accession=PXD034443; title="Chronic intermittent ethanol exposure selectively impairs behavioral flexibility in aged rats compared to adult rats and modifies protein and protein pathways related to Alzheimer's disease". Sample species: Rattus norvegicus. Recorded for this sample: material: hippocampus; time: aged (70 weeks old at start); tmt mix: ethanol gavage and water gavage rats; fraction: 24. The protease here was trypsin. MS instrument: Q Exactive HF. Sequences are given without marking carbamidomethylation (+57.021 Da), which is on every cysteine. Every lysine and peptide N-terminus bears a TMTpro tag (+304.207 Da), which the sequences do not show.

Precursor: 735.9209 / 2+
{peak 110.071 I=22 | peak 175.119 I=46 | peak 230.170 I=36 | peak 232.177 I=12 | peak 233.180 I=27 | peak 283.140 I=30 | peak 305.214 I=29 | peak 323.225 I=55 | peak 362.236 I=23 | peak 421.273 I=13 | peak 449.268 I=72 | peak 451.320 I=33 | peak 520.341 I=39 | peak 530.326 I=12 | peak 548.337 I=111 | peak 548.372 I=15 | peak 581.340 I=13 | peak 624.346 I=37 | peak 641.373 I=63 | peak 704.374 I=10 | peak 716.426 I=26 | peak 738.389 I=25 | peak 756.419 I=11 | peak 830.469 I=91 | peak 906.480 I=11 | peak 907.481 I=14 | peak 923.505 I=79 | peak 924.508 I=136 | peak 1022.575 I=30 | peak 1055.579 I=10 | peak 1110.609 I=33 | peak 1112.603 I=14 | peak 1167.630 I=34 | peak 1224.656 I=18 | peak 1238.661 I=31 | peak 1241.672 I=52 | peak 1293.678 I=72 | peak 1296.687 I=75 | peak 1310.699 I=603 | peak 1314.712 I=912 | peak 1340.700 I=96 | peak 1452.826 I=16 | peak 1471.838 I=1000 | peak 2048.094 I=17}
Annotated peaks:
* 175.12 = y1
* 305.21 = whole tag
* 362.24 = b1
* 421.27 = a2
* 449.27 = b2
* 520.34 = a3
* 530.33 = b3-H2O
* 548.34 = b3
* 624.35 = y7-NH3
* 641.37 = y7
* 716.43 = b5
* 738.39 = y8-NH3
* 830.47 = b6
* 906.48 = y10-NH3
* 923.51 = y10
* 1022.58 = y11
* 1055.58 = b9
* 1112.60 = b10
Proposed peptides:
* GSVPANPGAGLAR (confidence 0.99)
Molecular formula: C57[13C]7H108N18[15N]2O19; Explained intensity: 18%; Cleavages seen: 8 of 12; Measured neutral mass: 1469.827 Da; Order not fixed by the main ion series: P4-A5, P7-A9, L11-A12